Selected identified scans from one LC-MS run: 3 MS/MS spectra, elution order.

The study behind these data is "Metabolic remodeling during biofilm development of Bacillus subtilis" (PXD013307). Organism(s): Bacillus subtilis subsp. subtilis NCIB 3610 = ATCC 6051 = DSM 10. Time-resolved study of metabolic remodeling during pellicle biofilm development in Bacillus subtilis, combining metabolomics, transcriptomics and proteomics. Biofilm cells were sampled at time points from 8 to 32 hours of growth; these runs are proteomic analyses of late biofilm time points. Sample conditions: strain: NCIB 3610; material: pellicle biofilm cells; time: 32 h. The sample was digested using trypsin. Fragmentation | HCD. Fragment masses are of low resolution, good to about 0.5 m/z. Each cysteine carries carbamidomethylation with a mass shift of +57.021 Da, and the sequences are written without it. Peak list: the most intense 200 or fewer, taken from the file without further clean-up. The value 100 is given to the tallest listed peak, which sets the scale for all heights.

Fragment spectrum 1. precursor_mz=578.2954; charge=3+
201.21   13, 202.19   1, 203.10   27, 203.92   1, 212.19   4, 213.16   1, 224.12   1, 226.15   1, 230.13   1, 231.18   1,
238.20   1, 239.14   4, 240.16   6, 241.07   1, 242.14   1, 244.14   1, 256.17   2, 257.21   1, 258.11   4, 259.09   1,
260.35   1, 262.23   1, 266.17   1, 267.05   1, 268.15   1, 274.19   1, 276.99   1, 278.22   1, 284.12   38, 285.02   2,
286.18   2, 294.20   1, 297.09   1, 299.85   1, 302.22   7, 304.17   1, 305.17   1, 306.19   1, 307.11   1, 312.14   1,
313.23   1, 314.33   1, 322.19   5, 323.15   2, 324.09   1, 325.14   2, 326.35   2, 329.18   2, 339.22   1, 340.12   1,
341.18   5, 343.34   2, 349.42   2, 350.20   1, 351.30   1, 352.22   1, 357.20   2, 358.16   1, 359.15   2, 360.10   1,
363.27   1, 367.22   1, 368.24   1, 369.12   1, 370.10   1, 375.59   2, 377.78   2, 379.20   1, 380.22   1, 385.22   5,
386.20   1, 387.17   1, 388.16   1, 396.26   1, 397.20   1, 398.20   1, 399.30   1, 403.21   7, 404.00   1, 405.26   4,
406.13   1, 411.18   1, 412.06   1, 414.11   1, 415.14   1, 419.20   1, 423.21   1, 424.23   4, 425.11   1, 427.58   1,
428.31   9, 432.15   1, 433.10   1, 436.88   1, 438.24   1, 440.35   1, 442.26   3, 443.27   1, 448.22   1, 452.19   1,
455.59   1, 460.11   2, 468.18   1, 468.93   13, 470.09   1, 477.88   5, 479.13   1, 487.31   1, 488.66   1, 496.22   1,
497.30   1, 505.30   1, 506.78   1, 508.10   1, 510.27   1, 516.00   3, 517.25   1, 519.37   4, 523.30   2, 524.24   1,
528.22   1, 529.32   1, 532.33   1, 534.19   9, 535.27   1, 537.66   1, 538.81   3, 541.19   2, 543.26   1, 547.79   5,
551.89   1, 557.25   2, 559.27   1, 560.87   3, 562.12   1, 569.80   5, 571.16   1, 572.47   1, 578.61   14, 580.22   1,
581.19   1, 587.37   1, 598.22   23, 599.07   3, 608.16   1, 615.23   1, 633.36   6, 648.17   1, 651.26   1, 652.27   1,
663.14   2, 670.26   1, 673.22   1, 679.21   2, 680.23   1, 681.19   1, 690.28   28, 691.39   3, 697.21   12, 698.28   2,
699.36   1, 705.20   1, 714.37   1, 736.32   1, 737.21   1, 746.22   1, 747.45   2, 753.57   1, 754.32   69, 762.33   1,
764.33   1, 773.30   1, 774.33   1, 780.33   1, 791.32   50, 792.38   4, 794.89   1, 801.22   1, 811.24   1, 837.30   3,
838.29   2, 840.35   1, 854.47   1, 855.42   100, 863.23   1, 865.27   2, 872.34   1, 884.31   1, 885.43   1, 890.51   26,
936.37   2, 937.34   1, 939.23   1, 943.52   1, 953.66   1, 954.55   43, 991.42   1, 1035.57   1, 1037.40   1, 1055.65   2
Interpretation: IRDM[Oxidation]FVASVHEGLDK (0.90)
Monoisotopic mass: 1731.8614 Da
Explained intensity: 3%
Backbone bonds with an ion: 3 of 14
Neutral mass: 1731.864 Da
Fragment matches: 385.22 = b3, 386.20 = b3 M+1, 468.93 = b8^2+, 679.21 = b5, 936.37 = b8, 937.34 = b8 M+1

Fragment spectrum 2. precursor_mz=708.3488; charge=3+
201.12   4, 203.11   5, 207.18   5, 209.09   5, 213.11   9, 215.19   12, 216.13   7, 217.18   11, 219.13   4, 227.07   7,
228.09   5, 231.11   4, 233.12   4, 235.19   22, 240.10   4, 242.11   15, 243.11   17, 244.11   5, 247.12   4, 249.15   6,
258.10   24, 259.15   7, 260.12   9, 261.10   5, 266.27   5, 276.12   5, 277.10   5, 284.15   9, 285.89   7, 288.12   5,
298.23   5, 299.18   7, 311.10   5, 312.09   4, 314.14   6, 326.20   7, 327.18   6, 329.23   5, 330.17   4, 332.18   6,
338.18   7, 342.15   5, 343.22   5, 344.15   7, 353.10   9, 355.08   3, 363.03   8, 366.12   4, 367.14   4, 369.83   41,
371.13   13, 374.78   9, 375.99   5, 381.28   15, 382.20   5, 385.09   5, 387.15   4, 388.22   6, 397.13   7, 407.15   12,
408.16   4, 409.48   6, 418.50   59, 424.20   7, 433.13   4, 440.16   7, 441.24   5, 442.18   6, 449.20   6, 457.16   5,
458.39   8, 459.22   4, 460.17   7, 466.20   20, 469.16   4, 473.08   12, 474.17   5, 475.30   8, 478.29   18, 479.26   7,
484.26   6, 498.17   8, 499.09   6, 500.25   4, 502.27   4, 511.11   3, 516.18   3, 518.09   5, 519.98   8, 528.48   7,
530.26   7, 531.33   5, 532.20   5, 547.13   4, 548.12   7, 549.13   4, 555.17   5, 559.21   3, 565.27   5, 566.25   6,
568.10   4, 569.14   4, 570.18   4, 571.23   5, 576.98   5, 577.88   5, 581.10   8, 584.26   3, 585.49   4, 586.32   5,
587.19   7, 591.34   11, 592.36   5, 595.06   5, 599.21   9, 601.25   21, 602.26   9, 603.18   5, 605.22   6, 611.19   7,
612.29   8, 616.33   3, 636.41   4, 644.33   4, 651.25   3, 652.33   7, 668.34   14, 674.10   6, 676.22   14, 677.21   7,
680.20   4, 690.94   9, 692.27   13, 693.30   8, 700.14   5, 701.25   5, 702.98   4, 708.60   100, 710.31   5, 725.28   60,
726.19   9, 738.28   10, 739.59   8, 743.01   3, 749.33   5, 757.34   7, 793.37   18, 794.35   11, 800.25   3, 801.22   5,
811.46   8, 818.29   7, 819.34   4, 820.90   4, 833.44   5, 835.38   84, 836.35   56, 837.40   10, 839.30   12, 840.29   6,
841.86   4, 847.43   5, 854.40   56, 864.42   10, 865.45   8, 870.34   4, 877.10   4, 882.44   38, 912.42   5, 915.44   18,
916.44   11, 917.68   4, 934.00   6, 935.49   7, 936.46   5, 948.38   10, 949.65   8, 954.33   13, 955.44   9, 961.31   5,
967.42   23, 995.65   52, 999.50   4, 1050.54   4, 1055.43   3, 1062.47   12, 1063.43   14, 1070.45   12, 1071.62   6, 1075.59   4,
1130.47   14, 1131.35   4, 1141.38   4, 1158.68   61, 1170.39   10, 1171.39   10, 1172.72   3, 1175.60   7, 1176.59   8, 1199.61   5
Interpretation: EPTTHQYDTDAATTIAFLK (0.90)
Monoisotopic mass: 2122.0219 Da
Explained intensity: 10%
Backbone bonds with an ion: 11 of 18
Neutral mass: 2122.025 Da
Fragment matches: 227.07 = b2, 260.12 = y2, 407.15 = y3, 408.16 = y3 M+1, 478.29 = y4, 479.26 = y4 M+1, 566.25 = b5, 591.34 = y5, 592.36 = y5 M+1, 676.22 = b6-H2O, 677.21 = b6-H2O M+1, 692.27 = y6, 793.37 = y7, 794.35 = y7 M+1, 864.42 = y8, 935.49 = y9, 936.46 = y9 M+1, 954.33 = b8-H2O, 955.44 = b8-H2O M+1, 1050.54 = y10

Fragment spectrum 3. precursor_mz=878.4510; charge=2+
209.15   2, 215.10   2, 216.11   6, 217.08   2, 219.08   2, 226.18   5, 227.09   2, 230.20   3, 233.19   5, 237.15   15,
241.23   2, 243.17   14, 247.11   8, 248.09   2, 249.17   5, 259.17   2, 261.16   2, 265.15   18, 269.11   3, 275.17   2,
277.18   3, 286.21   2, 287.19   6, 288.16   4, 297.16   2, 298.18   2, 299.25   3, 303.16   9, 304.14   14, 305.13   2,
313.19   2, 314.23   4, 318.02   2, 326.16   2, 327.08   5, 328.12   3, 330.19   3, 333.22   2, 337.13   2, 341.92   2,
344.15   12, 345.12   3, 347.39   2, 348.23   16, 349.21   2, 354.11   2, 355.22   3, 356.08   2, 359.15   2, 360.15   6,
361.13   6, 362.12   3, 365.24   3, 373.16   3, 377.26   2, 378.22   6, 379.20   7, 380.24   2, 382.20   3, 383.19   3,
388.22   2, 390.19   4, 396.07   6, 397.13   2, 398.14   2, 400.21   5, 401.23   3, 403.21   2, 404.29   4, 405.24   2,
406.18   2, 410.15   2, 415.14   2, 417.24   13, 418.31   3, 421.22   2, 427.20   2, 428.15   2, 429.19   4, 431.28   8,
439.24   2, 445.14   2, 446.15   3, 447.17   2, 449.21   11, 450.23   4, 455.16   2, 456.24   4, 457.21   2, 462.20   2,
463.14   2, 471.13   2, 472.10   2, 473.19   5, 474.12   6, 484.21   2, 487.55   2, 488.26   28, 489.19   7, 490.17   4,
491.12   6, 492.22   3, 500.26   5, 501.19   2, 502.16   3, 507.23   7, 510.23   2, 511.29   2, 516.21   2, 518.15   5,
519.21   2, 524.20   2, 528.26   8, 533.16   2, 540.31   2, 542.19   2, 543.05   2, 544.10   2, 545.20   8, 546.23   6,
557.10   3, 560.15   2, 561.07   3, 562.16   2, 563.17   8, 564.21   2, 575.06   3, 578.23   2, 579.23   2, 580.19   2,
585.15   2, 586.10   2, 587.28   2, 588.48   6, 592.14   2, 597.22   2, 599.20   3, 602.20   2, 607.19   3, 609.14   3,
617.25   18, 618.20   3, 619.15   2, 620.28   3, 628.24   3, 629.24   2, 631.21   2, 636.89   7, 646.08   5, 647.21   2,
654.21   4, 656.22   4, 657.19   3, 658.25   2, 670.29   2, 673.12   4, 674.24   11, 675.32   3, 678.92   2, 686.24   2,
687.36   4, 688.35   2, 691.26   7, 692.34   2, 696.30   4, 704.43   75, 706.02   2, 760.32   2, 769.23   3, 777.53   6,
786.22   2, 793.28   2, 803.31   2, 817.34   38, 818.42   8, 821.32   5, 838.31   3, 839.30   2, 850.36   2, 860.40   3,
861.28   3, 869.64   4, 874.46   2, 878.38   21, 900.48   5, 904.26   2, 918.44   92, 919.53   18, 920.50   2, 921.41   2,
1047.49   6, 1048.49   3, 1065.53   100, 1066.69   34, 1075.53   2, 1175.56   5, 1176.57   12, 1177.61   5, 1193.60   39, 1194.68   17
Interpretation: ALYTNQFTLSEALER (0.99)
Monoisotopic mass: 1754.8839 Da
Explained intensity: 54%
Backbone bonds with an ion: 11 of 14
Neutral mass: 1754.887 Da
Fragment matches: 304.14 = y2, 330.19 = b3-H2O, 348.23 = b3, 417.24 = y3, 418.31 = y3 M+1, 431.28 = b4-H2O, 449.21 = b4, 450.23 = b4 M+1, 488.26 = y4, 489.19 = y4 M+1, 545.20 = b5-H2O, 563.17 = b5, 564.21 = b5 M+1, 617.25 = y5, 618.20 = y5 M+1, 674.24 = b6-NH3, 675.32 = b6-NH3 M+1, 687.36 = y6-NH3, 688.35 = y6-NH3 M+1, 691.26 = b6, 692.34 = b6 M+1, 704.43 = y6, 817.34 = y7, 818.42 = y7 M+1, 821.32 = b7-NH3, 838.31 = b7, 900.48 = y8-H2O, 918.44 = y8, 919.53 = y8 M+1, 921.41 = b8-H2O, 1047.49 = y9-H2O, 1065.53 = y9, 1066.69 = y9 M+1, 1175.56 = y10-H2O, 1176.57 = y10-NH3, 1177.61 = y10-NH3 M+1, 1193.60 = y10, 1194.68 = y10 M+1